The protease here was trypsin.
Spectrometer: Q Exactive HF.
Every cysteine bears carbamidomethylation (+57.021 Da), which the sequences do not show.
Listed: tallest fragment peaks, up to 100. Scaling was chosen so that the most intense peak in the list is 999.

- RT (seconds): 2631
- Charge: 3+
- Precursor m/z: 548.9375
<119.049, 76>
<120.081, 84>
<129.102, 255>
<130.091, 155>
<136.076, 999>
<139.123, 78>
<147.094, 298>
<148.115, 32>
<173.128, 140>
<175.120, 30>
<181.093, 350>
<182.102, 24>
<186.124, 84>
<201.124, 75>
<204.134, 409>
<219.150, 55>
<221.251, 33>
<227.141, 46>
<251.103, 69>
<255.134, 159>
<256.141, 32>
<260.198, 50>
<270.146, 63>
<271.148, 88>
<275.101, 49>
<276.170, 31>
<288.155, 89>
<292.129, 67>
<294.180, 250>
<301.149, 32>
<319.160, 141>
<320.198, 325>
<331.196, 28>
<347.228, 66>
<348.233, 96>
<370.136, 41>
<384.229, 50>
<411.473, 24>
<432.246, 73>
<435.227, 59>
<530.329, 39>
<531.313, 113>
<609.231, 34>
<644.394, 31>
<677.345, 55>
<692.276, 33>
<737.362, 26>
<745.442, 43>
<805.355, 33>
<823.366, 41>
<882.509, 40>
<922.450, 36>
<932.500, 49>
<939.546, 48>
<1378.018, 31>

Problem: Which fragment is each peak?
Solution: y(1)-H2O+ (129.10), Y immonium (136.08), y(2)-H2O+ (186.12), y(2)+ (204.13), b(2)-NH3+ (275.10), b(2)+ (292.13), y(3)-H2O+ (301.15), y(3)+ (319.16), y(4)+ (432.25), y(5)+ (531.31), y(6)+ (644.39), y(14)++ (677.35), y(7)+ (745.44), y(8)+ (882.51)

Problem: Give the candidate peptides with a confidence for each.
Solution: YQGGDNAGHTIVIDGK - firm

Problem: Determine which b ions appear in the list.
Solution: b2.